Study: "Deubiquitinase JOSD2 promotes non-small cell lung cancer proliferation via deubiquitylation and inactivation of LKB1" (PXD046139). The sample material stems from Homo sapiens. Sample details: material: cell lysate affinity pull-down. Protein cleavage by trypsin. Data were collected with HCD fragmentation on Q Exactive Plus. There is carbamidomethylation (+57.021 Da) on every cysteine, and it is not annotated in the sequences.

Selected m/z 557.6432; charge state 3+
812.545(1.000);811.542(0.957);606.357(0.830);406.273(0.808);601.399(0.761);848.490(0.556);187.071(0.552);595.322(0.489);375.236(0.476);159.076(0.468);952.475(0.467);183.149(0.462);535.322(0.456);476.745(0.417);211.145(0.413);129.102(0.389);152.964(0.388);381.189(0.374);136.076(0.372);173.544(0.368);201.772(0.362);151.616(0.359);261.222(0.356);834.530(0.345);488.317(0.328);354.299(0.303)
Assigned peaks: 535.322: y4 | 606.357: y5 +A | 848.490: y7 +EL | 381.189: b3 +KDH | 595.322: b5 +LT | 952.475: b8 +VEE | 476.745: b8(2+) | 129.102: y1-18
Ranking:
#1 KDHLTVEELAQFLK (confidence 0.90)
Explained intensity: 30% | Backbone bonds with an ion: 6 of 13 | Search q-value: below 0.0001